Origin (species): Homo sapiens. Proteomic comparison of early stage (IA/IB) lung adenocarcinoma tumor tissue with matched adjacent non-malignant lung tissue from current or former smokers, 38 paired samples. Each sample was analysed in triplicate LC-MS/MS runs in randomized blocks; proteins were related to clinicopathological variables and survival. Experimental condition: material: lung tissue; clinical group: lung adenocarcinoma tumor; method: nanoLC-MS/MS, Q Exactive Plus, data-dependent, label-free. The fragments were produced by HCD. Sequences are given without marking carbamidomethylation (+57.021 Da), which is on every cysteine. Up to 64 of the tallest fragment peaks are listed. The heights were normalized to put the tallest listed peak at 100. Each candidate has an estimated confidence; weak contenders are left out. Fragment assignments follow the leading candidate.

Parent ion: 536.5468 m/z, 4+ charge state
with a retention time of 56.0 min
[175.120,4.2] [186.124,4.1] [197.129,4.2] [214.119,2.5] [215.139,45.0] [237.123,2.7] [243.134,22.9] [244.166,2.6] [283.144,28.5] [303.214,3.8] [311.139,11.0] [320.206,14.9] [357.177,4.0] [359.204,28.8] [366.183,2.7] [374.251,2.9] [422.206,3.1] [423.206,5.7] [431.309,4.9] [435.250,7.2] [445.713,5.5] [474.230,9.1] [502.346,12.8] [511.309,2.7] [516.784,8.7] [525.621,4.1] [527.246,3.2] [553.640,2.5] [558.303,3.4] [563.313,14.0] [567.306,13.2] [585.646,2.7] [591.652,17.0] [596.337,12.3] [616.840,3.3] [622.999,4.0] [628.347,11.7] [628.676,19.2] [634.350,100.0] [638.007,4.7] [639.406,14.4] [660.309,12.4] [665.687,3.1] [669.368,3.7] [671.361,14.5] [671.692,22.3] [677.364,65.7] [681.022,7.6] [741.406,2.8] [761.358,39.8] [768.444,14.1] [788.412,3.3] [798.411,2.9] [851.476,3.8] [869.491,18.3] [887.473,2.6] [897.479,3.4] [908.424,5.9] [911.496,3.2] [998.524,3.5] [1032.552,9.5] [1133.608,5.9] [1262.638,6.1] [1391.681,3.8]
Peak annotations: {"int. NV-CO": 186.124, "int. NV": 214.119, "a2+": 215.139, "b2+": 243.134, "y2+": 303.214, "y5++": 320.206, "b3+": 357.177, "y3+": 431.309, "y7++": 435.250, "y4+": 502.346, "y8++": 516.784, "y13+++": 525.621, "y9-H2O++": 558.303, "y14+++": 563.313, "y9++": 567.306, "y15+++": 596.337, "y10++": 616.840, "y16+++": 634.350, "y5+": 639.406, "y17+++": 677.364, "y6+": 768.444, "y7+": 869.491, "b8+": 911.496, "y8+": 1032.552, "y9+": 1133.608}
Suggested sequence: LENVIRDAVTYTEHAKRK
Confidence: 99%
Chemical formula: C93H155N29O29
Precursor mass error: +1.7 ppm
Explained intensity: 56%
Protein match: Histone H4 (H4C1, P62805)
Neutral mass: 2142.158 Da
Stretches of unproven order: R6-A8, R17-K18